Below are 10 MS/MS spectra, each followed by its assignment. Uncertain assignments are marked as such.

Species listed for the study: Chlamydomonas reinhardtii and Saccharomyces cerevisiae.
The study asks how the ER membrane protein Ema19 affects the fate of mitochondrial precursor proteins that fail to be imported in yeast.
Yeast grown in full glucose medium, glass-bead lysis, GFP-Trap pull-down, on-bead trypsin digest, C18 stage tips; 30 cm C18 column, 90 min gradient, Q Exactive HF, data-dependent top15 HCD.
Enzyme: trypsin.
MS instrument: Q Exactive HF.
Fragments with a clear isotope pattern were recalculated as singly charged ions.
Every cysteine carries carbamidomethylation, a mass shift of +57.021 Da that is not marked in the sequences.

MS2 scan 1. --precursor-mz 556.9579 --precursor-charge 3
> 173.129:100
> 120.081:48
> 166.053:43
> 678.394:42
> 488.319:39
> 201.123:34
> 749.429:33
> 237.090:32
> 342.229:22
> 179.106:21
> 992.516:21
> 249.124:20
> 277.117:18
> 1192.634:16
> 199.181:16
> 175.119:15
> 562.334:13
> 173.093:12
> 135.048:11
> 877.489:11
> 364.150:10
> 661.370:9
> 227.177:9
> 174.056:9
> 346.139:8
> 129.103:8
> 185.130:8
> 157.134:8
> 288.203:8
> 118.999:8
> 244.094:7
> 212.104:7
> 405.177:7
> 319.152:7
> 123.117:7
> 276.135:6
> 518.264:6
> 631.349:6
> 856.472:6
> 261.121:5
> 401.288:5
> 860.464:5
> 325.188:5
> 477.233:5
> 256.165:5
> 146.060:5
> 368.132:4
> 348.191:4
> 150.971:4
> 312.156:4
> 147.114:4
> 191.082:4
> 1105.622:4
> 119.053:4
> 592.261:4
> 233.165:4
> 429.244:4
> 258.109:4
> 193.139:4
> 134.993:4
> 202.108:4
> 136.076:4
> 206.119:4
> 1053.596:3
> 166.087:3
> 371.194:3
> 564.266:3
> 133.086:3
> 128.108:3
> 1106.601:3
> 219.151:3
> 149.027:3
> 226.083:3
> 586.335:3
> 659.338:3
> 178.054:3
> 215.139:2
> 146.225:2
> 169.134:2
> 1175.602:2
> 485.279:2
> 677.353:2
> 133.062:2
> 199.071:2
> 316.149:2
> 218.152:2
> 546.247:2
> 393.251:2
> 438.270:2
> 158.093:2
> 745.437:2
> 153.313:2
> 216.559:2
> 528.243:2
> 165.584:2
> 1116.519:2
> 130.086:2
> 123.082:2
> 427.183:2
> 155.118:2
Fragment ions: none made
First choice: unknown
Neutral mass: 1667.852 Da

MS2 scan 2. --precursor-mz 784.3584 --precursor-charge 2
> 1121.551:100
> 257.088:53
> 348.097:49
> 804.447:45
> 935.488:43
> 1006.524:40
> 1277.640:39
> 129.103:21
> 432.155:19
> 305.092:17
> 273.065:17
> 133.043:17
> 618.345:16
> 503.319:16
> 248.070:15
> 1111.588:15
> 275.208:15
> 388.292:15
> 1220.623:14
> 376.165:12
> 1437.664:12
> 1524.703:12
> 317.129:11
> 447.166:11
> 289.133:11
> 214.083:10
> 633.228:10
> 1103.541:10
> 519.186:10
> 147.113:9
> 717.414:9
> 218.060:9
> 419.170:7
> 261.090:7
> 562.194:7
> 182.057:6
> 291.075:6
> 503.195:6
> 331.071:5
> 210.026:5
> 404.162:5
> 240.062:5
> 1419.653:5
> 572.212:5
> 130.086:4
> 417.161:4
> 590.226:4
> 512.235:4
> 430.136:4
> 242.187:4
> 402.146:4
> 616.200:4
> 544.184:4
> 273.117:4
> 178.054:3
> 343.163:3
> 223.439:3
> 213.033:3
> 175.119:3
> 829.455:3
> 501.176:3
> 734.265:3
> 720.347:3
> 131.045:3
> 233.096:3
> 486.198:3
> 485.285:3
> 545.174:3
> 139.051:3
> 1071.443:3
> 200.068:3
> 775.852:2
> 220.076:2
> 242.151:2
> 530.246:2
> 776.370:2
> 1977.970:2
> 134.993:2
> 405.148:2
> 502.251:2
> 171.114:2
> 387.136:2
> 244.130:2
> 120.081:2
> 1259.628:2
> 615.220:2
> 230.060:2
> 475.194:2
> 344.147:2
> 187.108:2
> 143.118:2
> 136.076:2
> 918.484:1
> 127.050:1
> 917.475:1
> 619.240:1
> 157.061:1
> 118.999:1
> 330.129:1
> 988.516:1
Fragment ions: none made
First choice: unidentified
Neutral mass: 1566.702 Da

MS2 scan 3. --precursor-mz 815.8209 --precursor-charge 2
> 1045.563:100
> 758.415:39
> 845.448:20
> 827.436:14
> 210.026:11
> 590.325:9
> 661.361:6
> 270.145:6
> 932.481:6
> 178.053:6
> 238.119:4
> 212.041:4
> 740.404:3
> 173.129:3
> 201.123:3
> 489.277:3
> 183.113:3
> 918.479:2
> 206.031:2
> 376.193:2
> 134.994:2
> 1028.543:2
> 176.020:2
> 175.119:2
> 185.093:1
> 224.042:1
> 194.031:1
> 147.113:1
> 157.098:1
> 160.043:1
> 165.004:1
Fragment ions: none made
First choice: not identified
Neutral mass: 1629.627 Da

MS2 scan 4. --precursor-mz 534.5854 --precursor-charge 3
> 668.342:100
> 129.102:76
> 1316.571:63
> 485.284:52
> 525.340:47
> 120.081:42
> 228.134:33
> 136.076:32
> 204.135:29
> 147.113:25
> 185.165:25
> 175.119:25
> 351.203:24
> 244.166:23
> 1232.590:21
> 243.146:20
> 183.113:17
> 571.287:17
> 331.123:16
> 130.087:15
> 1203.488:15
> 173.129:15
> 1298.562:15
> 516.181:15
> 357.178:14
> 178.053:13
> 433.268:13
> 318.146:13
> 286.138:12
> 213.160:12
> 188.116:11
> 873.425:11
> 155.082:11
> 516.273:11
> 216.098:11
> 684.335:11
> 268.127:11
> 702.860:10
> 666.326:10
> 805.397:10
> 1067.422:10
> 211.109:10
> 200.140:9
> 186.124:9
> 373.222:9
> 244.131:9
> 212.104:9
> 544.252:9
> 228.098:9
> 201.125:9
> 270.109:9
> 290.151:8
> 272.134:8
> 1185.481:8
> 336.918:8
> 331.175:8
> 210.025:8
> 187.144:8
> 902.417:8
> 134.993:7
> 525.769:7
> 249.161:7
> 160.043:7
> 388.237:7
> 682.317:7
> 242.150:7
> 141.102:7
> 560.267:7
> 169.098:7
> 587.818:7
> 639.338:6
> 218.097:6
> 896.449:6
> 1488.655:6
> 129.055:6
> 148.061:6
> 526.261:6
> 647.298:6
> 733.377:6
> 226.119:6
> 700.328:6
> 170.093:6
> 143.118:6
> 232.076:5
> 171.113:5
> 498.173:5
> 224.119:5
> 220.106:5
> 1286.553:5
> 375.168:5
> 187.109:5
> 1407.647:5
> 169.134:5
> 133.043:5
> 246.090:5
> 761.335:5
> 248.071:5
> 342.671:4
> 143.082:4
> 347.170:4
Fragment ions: none made
First choice: unknown
Neutral mass: 1600.734 Da

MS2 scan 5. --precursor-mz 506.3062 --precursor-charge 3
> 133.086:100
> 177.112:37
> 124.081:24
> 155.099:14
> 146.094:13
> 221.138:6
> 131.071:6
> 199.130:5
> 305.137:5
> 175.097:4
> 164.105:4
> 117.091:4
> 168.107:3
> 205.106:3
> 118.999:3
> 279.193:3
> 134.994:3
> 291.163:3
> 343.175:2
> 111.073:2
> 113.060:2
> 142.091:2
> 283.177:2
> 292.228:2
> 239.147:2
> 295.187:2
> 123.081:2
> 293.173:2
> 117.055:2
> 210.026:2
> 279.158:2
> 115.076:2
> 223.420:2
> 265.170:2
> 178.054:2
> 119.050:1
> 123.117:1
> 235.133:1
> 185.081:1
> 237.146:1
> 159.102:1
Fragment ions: none made
First choice: no reliable match
Neutral mass: 1515.897 Da

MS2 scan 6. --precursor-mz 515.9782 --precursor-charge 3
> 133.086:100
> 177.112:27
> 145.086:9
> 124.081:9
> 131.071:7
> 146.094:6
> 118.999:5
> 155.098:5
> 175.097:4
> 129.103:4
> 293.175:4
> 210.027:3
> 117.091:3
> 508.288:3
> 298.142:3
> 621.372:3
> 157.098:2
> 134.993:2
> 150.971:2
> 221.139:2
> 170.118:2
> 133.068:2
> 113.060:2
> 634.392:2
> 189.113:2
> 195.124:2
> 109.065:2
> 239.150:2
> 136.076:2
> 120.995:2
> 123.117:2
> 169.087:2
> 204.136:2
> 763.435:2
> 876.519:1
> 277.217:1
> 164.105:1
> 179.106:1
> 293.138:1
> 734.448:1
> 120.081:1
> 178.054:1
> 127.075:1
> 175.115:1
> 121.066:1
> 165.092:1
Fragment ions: none made
First choice: unknown
Neutral mass: 1544.913 Da

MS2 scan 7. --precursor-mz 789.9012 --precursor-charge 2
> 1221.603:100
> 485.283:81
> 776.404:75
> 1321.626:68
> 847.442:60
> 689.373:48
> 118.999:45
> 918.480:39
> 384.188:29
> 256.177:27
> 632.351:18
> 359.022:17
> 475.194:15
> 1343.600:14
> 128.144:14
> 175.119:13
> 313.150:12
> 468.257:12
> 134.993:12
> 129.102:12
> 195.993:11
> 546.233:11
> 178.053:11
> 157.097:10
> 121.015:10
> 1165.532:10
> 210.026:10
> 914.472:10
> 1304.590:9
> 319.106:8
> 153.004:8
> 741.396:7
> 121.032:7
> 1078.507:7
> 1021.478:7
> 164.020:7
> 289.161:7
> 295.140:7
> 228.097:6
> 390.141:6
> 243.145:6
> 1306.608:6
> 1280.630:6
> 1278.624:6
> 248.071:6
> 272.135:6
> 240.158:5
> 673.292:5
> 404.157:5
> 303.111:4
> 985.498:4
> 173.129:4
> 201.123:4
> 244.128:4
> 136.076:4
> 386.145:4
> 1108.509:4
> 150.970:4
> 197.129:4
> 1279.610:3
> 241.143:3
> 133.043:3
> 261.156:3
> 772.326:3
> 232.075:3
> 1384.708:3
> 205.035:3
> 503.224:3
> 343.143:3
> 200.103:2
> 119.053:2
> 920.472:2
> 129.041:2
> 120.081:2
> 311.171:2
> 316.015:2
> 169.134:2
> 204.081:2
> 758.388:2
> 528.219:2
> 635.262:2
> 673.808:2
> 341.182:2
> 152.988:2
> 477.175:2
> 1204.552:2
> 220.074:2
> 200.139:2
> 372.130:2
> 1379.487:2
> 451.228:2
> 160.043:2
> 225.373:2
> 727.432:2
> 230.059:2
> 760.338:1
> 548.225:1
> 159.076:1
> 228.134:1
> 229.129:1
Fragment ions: none made
First choice: no confident match
Neutral mass: 1577.788 Da

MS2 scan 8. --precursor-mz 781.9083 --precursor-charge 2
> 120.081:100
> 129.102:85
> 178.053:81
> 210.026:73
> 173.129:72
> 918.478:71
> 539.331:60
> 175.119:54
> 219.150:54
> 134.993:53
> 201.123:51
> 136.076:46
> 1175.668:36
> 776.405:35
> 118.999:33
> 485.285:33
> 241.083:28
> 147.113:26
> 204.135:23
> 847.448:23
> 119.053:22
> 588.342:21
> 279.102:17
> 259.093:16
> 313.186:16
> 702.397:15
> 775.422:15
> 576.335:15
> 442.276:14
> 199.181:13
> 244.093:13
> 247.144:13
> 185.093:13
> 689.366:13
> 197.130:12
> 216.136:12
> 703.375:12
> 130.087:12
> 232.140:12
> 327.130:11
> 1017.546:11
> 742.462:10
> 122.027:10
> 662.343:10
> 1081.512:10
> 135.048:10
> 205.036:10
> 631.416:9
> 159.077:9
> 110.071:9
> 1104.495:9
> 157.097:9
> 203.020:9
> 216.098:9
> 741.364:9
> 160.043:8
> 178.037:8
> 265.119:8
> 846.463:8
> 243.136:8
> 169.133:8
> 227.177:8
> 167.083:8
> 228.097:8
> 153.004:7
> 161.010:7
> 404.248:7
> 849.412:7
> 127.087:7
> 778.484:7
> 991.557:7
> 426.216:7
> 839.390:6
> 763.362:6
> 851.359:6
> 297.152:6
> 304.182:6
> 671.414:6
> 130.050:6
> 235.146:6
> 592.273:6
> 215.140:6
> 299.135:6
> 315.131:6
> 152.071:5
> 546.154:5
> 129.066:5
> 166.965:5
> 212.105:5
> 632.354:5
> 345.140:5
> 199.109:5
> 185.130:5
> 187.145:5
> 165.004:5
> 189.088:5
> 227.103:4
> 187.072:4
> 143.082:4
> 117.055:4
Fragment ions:
147.113,y1
204.135,y2
404.248,y4
576.335,y6
918.478,y9
1017.546,y10
201.123,b2
129.102,y1-18
130.087,y1-17
173.129,a2
First choice: SLENTVNEVTASIGK picked at isotope +1 (prob. 45%) or something else (prob. 55%)
Neutral mass: 1561.802 Da (M+1 peak)

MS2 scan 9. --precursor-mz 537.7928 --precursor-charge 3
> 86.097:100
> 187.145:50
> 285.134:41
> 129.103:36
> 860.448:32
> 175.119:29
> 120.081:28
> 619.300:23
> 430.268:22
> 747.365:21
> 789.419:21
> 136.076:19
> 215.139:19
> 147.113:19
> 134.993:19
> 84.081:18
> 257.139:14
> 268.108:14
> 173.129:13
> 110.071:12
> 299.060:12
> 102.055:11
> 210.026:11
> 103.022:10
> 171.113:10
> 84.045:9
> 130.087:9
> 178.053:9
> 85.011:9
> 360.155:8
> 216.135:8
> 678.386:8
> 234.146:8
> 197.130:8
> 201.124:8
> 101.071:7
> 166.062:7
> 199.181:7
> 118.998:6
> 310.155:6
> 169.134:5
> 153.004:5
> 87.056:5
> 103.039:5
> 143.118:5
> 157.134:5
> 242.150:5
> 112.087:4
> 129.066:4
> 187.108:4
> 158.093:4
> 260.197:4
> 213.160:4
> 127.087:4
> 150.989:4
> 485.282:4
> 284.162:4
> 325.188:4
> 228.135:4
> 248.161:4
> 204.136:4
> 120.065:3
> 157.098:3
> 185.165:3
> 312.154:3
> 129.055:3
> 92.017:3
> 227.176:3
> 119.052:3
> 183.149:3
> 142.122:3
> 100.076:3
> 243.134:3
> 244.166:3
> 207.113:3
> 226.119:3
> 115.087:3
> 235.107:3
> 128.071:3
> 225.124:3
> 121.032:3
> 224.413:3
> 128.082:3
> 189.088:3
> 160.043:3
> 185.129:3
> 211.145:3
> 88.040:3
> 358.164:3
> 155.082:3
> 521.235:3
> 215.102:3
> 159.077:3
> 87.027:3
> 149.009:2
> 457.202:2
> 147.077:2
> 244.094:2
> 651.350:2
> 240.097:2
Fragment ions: none made
First choice: no confident match
Neutral mass: 1610.357 Da

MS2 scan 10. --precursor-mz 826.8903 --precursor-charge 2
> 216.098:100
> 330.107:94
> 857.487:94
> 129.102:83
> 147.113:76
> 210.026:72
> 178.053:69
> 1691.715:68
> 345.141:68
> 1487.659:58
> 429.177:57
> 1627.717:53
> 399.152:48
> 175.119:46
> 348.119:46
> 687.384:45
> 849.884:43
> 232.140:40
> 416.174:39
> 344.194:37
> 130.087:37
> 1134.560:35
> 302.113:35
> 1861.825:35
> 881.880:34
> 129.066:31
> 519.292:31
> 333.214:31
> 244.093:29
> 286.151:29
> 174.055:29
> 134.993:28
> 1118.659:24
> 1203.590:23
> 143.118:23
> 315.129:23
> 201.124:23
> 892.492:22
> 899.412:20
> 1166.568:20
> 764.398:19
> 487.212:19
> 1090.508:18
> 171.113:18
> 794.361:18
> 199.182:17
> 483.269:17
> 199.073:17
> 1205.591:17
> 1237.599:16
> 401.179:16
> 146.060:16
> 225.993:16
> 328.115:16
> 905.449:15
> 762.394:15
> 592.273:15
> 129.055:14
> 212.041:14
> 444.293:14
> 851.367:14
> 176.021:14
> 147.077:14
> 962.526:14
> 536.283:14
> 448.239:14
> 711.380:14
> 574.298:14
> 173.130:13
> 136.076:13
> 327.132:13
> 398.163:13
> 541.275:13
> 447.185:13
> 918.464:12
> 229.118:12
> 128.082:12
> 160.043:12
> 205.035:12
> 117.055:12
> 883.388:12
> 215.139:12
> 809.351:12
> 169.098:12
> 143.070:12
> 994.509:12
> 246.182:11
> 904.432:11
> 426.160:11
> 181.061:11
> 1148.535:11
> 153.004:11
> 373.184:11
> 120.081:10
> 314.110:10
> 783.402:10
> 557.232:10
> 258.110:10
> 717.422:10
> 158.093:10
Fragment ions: none made
First choice: no peptide assigned
Neutral mass: 1651.766 Da